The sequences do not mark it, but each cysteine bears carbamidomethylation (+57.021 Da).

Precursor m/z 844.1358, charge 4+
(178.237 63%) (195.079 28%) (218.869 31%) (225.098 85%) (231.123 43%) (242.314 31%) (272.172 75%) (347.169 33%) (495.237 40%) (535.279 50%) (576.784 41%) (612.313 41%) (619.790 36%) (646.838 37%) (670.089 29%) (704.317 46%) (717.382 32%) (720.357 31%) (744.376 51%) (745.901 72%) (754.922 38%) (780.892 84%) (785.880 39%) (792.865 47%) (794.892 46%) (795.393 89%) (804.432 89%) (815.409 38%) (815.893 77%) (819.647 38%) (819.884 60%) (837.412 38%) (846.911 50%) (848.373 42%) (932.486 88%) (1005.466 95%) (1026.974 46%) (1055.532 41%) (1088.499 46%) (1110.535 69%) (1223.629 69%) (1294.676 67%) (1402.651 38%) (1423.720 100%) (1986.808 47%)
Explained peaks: y2 +PR at 272.17, y7 at 804.43, y8 +Q at 932.49, y9^2 +H at 535.28, y11 +PG at 1223.63, y11^2 at 612.31, y14^2 +PPS(ph) at 792.87, b2 +HS at 225.10, b10 at 1110.54, b11^2 +Q at 619.79, y12-H3PO4^2 at 646.84, b18-H3PO4^2 at 1026.97, prec-H3PO4^4 at 819.65, int. QAF at 347.17
Peptide call: HSGIQDSQKEQDLRS(ph)PPS(ph)PGHQSVQAFPR, medium / HSGIQDS(ph)QKEQDLRSPPS(ph)PGHQSVQAFPR, very low
Too few site-determining ions to place the modification firmly.
Species: Mus musculus | Measured neutral mass: 3372.514 Da

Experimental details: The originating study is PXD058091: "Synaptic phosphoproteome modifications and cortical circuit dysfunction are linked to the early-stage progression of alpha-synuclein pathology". The sample comes from Mus musculus. The sample: strain: C57; material: sensorimotor cortex homogenate; treatment: alpha-synuclein preformed fibrils; time: 3 months post-injection; extract: phosphopeptide enrichment (PolyMAC). Digestion was done with trypsin. Recorded with HCD fragmentation (instrument: Orbitrap Fusion Lumos).